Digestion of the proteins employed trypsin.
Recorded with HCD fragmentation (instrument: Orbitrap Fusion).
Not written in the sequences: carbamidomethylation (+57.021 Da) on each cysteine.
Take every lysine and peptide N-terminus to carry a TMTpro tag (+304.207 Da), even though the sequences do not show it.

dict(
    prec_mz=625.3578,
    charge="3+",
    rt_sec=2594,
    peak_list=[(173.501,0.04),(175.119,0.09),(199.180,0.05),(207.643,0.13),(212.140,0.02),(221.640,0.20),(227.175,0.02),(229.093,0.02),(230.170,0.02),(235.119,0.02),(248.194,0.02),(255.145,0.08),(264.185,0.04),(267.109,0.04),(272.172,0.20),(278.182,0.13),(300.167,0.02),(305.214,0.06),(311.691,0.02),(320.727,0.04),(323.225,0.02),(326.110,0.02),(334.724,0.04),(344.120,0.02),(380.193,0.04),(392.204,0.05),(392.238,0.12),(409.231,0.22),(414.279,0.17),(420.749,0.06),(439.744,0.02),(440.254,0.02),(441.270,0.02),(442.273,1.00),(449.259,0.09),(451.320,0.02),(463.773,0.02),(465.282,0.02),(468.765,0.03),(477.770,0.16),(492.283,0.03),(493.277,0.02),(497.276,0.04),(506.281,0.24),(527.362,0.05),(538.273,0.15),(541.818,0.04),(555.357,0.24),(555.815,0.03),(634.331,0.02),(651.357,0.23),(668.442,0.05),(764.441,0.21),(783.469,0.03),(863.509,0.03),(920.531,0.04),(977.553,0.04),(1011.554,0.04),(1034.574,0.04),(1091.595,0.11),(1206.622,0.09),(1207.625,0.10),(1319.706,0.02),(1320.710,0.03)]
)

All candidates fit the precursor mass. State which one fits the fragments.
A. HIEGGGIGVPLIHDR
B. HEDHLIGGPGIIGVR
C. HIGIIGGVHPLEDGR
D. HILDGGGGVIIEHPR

Choice D (HILDGGGGVIIEHPR). Matches among the b and y ions: 6 for A, 3 for B, 7 for C and 27 for D.

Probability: 0.99
Fragment ions: 175.119 = y1, 199.180 = internal IL-CO, 221.640 = b1^2, 227.175 = internal IL, 229.093 = internal GGGG, 235.119 = internal HP, 255.145 = y2-NH3, 267.109 = internal EH, 272.172 = y2, 278.182 = b2^2, 305.214 = intact tag, 334.724 = b3^2, 380.193 = internal IEH, 392.204 = y3-NH3, 392.238 = b4^2, 409.231 = y3, 414.279 = a1, 420.749 = b5^2, 440.254 = b6-H2O^2, 442.273 = b1, 449.259 = b6^2, 468.765 = b7-H2O^2, 477.770 = b7^2, 493.277 = internal IIEH, 497.276 = b8-H2O^2, 506.281 = b8^2, 527.362 = a2, 538.273 = y4, 555.357 = b2, 555.815 = b9^2, 634.331 = y5-NH3, 651.357 = y5, 668.442 = b3, 764.441 = y6, 783.469 = b4, 863.509 = y7, 920.531 = y8, 977.553 = y9, 1011.554 = b8, 1034.574 = y10, 1091.595 = y11, 1206.622 = y12, 1207.625 = y12 iso1, 1319.706 = y13, 1320.710 = y13 iso1